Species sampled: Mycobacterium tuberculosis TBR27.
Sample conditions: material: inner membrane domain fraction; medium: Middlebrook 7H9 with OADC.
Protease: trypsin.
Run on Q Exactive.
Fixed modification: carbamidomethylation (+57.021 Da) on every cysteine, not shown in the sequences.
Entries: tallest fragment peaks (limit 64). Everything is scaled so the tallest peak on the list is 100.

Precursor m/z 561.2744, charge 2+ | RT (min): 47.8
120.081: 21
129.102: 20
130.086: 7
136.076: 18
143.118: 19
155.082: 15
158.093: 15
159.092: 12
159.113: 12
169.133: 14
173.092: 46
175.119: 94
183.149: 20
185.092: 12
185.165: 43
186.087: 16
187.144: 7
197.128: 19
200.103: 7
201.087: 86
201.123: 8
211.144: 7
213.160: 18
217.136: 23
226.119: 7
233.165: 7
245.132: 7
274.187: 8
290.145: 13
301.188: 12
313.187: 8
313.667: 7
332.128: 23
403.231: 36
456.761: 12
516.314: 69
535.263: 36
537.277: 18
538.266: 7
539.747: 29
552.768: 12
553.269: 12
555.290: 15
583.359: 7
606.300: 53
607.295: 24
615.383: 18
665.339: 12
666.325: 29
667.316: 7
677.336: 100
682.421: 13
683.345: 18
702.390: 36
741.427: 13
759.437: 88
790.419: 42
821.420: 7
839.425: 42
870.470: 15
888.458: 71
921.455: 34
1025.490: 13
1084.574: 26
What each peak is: 158.093 -> y1-NH3, 159.092 -> Imm-W, 173.092 -> a2, 175.119 -> y1, 201.087 -> b2, 332.128 -> b3, 535.263 -> y4, 606.300 -> y5, 607.295 -> y5 isotope, 677.336 -> y6, 790.419 -> y7, 921.455 -> y8
Possible peptides:
1. AEMLAASSWR 99%
Elemental formula: C48H76N14O15S; Cleavages seen: 6 of 9; Protein match: Uncharacterized HTH-type transcriptional regulator Rv0023 (Rv0023, P9WMI3); Residues: 148-157